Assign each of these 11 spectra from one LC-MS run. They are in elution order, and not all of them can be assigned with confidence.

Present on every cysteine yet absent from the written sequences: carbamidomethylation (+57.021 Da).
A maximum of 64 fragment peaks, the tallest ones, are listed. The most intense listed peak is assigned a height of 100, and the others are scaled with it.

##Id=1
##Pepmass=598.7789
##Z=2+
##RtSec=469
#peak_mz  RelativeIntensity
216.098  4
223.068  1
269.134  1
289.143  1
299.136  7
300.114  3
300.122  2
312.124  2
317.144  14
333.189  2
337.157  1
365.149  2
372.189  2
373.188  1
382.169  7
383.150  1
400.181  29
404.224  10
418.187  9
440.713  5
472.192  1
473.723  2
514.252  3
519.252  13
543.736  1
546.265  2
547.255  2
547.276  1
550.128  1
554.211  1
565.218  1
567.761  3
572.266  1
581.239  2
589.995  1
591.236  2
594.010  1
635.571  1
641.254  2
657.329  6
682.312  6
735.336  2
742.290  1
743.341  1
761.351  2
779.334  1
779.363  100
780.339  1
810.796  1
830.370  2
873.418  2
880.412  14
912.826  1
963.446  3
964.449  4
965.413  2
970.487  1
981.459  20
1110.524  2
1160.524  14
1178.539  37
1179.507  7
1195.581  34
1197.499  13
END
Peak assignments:
b2	216.098
b3-H2O	299.136
b3-NH3	300.122
b3	317.144
y3	333.189
b4-H2O	400.181
y4	404.224
b4	418.187
y8++	440.713
y5	519.252
y10-H2O++	546.265
y6	682.312
y7-H2O	761.351
y7	779.363
y8	880.412
y9-H2O	963.446
y9-NH3	964.449
b9	965.413
y9	981.459
Peptide call: SQTTPYN[Deamidated]ATGR
Match probability: 99%
From protein: Small ribosomal subunit protein uS9 (rpsI, B2URH5) | Residues: 2-12 | Species: Akkermansia muciniphila | Order not fixed by the main ion series: S1-Q2, G10-R11

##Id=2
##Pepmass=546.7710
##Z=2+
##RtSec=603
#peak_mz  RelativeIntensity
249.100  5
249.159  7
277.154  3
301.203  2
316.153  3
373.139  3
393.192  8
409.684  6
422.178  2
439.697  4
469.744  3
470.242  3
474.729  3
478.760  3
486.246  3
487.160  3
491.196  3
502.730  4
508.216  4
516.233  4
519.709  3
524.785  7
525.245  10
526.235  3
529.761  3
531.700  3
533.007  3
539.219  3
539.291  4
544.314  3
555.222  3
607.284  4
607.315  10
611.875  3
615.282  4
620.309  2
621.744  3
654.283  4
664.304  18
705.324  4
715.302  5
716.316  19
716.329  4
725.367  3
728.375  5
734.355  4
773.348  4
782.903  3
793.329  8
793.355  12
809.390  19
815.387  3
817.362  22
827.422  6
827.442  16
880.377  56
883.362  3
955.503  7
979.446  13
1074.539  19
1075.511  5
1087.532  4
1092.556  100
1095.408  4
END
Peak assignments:
y3	393.192
y4	508.216
y5	607.284
y6	664.304
y7	793.355
y8	880.377
y9	979.446
Peptide call: IVSEGVN[Deamidated]SMR
Match probability: 98%
From protein: FeS assembly ATPase SufC (Amuc_0487, B2UNV5) | Residues: 182-191 | Species: Akkermansia muciniphila | Order not fixed by the main ion series: S8-R10

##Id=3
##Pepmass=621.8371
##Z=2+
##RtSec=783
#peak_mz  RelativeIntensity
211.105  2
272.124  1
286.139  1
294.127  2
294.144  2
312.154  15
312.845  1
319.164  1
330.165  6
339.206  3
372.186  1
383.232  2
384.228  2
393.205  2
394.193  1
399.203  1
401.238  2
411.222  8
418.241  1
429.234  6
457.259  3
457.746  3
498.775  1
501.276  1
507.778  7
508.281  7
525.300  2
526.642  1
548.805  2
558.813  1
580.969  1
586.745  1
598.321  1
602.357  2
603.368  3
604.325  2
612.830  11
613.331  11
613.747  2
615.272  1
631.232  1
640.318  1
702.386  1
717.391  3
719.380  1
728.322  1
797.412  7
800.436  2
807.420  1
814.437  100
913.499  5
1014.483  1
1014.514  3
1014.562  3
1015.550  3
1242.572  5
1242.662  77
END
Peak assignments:
b2-H2O	211.105
b3-H2O	312.154
b3	330.165
a4	401.238
b4-H2O	411.222
y3	418.241
b4	429.234
y8++	457.259
y9-H2O++	498.775
y9++	507.778
b5-H2O	508.281
int PDALK	525.300
y10-NH3++	548.805
y5	602.357
prec-H2O++	612.830
prec-NH3++	613.331
y6	717.391
y7-NH3	797.412
b8-H2O	807.420
y7	814.437
y8	913.499
y9	1014.562
prec	1242.662
Peptide call: EVTVPDALKDR
Match probability: 99%
From protein: Peptidase M43 pregnancy-associated plasma-A domain-containing protein (Amuc_1119, B2UR60) | Residues: 25-35 | Species: Akkermansia muciniphila | Order not fixed by the main ion series: E1-V2, A7-L8, K9-R11

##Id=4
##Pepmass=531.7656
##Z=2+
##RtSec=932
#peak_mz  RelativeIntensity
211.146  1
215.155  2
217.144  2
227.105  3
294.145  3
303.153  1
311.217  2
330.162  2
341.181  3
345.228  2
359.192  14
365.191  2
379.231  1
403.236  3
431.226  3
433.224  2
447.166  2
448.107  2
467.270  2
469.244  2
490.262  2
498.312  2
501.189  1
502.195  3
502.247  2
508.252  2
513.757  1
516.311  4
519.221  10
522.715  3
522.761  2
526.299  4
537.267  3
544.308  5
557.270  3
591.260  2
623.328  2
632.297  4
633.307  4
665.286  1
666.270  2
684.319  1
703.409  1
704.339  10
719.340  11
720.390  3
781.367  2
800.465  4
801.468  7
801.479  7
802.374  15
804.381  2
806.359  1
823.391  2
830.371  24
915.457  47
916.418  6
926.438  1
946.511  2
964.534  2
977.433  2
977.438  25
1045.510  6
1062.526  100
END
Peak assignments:
y3-H2O	341.181
y3	359.192
b4	431.226
y4-NH3	502.195
y4	519.221
prec-H2O++	522.761
b5-H2O	526.299
b5	544.308
y5	632.297
b6	704.339
y6	719.340
y7	802.374
y8	915.457
b8	916.418
prec	1062.526
Peptide call: FLT[Dehydrated]SLCPDK
Match probability: 90%
From protein: Uncharacterized protein (Amuc_1834, B2UN41) | Residues: 64-72 | Species: Akkermansia muciniphila | Order not fixed by the main ion series: P7-D8

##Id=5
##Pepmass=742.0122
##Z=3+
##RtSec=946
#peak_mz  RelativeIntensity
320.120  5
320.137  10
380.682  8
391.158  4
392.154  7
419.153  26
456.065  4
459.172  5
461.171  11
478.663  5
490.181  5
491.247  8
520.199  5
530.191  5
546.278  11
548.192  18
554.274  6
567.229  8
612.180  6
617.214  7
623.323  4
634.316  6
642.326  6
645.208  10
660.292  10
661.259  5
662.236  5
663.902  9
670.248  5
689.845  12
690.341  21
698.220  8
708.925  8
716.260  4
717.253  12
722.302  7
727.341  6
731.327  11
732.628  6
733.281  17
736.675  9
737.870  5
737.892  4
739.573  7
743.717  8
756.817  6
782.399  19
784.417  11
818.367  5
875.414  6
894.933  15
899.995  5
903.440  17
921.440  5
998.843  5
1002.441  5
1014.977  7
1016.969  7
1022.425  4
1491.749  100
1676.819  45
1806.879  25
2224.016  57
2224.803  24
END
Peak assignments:
a3	320.120
a4	391.158
b4	419.153
a5	520.199
b5-H2O	530.191
y10++	546.278
b5	548.192
y12-H2O++	623.323
y6	642.326
b6-NH3	645.208
b6	662.236
y13++	689.845
b7-NH3	716.260
b7	733.281
y14-NH3++	737.870
y17-NH3++	894.933
y17++	903.440
y14	1491.749
y16	1676.819
prec	2224.016
Peptide call: S[Dehydrated]DYAENAIDATIAHQPSPGER
Match probability: 20%
Other contenders: SD[Dehydrated]YAENAIDATIAHQPSPGER (15%); anything else (65%)
Positional isomers that this scan does not fully resolve.

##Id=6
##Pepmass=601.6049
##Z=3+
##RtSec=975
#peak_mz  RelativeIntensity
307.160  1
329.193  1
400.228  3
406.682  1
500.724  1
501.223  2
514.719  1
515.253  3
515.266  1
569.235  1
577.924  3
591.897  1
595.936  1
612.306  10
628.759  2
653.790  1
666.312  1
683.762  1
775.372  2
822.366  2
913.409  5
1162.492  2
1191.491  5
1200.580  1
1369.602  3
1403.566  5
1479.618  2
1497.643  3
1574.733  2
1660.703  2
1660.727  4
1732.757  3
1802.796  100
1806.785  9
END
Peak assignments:
y3	329.193
y4	400.228
y5	515.253
y15+++	577.924
prec-NH3+++	595.936
y6	612.306
y11++	628.759
y7	775.372
b10	1191.491
y12	1369.602
b12	1403.566
y13	1497.643
y14	1660.727
prec	1802.796
Peptide call: AAYQLINESYPDAPGR with a calcium ion in place of two protons (+37.947 Da) (unlocalised)
Match probability: 90%
From protein: Tetratricopeptide TPR_2 repeat protein (Amuc_0544, B2UP12) | Residues: 361-376 | Species: Akkermansia muciniphila

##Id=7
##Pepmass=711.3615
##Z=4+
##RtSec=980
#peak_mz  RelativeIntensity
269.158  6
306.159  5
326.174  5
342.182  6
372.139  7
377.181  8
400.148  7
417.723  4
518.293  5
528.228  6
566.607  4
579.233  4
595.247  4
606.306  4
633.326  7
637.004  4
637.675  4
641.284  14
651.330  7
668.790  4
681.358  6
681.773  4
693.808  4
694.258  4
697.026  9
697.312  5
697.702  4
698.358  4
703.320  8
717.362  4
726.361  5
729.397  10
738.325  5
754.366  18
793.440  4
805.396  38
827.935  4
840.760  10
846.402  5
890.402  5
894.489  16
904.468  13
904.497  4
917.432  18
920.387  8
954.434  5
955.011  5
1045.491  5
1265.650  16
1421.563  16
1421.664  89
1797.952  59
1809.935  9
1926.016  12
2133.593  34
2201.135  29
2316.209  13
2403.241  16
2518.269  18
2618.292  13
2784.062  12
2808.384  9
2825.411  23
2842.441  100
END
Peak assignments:
b3-NH3	326.174
y4	518.293
b5-NH3	528.228
y5	633.326
b6-H2O	641.284
y13++	729.397
b7-H2O	754.366
y14++	793.440
y7	805.396
y8	904.468
b8-H2O	917.432
b9-H2O	1045.491
prec	2842.441
Peptide call: QLTDSNIYQPD[Dehydrated]KPLEITVATDKENK
Match probability: 20%
Other contenders: QLTDS[Dehydrated]NIYQPDKPLEITVATDKENK (15%); QLTD[Dehydrated]SNIYQPDKPLEITVATDKENK (10%); QLT[Dehydrated]DSNIYQPDKPLEITVATDKENK (5%); anything else (50%)
Positional isomers that this scan does not fully resolve.

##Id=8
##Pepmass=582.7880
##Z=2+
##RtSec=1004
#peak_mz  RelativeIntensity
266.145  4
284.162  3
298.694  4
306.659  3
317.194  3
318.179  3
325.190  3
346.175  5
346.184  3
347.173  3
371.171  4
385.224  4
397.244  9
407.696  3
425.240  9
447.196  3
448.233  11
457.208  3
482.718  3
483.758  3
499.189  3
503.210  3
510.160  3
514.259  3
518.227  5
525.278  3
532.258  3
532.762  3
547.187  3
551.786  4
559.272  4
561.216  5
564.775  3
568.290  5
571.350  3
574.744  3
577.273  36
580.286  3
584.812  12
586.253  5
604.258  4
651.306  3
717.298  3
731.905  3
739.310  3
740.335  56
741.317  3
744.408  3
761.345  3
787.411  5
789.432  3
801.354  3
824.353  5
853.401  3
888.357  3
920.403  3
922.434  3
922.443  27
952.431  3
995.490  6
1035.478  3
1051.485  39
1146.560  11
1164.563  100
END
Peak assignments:
a3	284.162
y3	317.194
int S[Dehydrated]LY	346.175
a4	397.244
b4	425.240
y4	448.233
y5-H2O	559.272
y5	577.273
y6	740.335
y8	922.443
y9	1051.485
prec	1164.563
Peptide call: IES[Dehydrated]LYEMAAR
Match probability: 85%
Other contenders: anything else (15%)
From protein: Diaminopimelate decarboxylase (lysA, B2UQ22) | Residues: 178-187 | Species: Akkermansia muciniphila | Order not fixed by the main ion series: S3-L4, A8-R10

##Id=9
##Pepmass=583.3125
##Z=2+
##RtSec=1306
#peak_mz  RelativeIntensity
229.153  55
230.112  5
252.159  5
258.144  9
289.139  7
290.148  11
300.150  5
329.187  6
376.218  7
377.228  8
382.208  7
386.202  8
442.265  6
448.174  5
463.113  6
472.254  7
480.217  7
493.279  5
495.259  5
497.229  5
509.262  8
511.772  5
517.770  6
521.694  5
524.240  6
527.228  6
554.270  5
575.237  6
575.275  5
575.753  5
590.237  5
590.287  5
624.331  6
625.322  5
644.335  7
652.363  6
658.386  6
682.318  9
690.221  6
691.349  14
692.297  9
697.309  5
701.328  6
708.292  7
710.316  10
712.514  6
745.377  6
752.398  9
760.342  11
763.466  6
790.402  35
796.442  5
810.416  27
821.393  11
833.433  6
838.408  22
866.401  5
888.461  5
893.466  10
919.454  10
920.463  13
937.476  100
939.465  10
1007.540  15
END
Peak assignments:
y2	229.153
y3	376.218
b9-NH3++	509.262
b9++	517.770
y5	624.331
b6-H2O	625.322
y6	752.398
b7	790.402
b8-H2O	919.454
b8-NH3	920.463
b8	937.476
Peptide call: VKEGQTFFPL
Match probability: 95%
From protein: Polyribonucleotide nucleotidyltransferase (pnp, B2UNA9) | Residues: 49-58 | Species: Akkermansia muciniphila | Order not fixed by the main ion series: V1-G4, T6-F7

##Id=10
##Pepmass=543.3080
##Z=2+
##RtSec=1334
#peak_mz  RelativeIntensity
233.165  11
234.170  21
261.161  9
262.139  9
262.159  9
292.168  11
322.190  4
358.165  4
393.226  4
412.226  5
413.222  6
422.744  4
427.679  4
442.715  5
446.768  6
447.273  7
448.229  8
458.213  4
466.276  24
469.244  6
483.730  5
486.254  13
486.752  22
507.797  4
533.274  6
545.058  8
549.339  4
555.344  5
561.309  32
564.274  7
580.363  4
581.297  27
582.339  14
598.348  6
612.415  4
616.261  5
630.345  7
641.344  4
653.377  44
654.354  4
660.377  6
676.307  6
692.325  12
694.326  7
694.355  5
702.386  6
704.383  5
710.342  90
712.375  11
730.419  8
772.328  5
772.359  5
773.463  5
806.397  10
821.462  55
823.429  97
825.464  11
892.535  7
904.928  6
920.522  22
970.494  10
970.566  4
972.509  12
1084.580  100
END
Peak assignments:
a2	233.165
b2	261.161
int LAH	322.190
int LAHA	393.226
b5	582.339
y6	641.344
b6	653.377
y7	712.375
b8	821.462
y8	825.464
a9	892.535
b9	920.522
Peptide call: FILAHAPAVF
Match probability: 99%
From protein: Glycosyl hydrolase family 98 putative carbohydrate binding module (Amuc_1438, B2UKY7) | Residues: 545-554 | Species: Akkermansia muciniphila | Order not fixed by the main ion series: F1-I2, P7-A8

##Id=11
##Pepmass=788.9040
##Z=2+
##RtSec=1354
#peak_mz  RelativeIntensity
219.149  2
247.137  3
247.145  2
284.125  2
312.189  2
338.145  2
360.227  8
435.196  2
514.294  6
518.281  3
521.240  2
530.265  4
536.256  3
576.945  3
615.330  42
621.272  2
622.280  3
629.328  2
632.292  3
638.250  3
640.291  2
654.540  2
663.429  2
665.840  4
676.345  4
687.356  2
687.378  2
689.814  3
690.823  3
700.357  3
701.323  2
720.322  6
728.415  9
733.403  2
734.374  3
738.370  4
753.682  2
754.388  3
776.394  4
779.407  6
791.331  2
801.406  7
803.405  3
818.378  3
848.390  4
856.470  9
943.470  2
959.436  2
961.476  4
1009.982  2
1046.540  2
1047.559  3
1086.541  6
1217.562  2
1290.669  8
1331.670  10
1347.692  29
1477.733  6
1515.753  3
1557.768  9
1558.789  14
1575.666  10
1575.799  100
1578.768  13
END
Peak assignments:
a2	219.149
b2	247.145
b3	360.227
y4	514.294
y5	629.328
y12++	665.840
y6	700.357
b7	776.394
y7	801.406
y10	1086.541
y11	1217.562
y13	1477.733
Peptide call: VFLMGN[Deamidated]LTADPELR
Match probability: 85%
Other contenders: anything else (15%)
From protein: Single-stranded DNA-binding protein (Amuc_1863, B2UN66) | Residues: 7-20 | Species: Akkermansia muciniphila | Order not fixed by the main ion series: G5-L7, P11-R14

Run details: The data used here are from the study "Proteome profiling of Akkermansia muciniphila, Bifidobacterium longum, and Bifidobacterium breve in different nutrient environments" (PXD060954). The sample comes from Akkermansia muciniphila ATCC BAA-835. Conditions of this sample: strain: ATCC BAA-835; treatment: monoculture; medium: BHI base medium; material: cell pellet; time: 24 h. The peptides come from proteins digested with trypsin. Analysis was carried out on timsTOF Pro.